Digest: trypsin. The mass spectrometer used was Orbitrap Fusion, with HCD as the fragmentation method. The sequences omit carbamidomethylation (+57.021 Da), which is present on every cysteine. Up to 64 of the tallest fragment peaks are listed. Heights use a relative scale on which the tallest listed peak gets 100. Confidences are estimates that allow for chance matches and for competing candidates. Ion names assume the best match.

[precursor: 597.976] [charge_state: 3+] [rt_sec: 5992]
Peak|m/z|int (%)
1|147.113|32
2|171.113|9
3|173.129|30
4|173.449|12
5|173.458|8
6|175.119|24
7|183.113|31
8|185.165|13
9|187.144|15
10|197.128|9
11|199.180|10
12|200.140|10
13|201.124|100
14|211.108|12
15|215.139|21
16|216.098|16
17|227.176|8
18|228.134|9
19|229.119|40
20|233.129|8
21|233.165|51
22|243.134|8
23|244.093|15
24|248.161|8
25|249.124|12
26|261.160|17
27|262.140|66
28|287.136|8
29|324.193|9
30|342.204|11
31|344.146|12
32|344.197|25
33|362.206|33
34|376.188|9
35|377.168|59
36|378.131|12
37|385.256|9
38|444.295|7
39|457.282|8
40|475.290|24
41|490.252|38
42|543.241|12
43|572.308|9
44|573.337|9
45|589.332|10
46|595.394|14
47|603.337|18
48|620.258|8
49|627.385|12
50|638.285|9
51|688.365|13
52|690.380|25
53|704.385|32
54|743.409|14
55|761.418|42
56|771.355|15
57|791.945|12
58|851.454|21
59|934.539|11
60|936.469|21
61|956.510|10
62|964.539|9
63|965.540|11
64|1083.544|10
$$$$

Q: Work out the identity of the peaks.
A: y1+ at 147.113 | y2+ at 248.161 | y3+ at 362.206 | y4+ at 475.290 | y5+ at 589.332 | y6+ at 690.380 | y7+ at 761.418 | b2+ at 171.113 | b5+ at 543.241 | b7+ at 771.355 | y3-H2O+ at 344.197 | y4-H2O+ at 457.282 | y5-NH3+ at 572.308 | y7-H2O+ at 743.409 | int. ATN at 287.136 | int. IDF at 376.188

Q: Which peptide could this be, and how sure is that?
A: IGENEIDFIATNINTK
Estimated confidence: secure